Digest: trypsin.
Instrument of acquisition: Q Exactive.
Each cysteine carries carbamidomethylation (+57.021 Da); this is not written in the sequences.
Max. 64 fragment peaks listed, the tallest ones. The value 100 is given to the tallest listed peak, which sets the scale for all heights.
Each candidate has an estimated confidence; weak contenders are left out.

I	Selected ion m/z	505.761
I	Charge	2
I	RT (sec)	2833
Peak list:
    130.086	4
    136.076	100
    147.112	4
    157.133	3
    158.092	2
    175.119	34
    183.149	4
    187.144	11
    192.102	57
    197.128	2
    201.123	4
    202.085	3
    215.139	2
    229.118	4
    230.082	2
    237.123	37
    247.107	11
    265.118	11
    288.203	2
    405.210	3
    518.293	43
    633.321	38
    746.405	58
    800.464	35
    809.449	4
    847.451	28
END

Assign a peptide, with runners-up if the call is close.
YTLDLTQ[+0.9840]R
Probability correct: 98%

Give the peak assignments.
136.076	imm(Y)
158.092	y1-NH3
175.119	y1
187.144	internal TL-CO
197.128	internal TL-H2O
201.123	internal LD-CO
215.139	internal TL
229.118	internal LD
237.123	a2
247.107	b2-H2O
265.118	b2
405.210	y3
518.293	y4
633.321	y5
746.405	y6
847.451	y7

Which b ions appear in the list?
b2.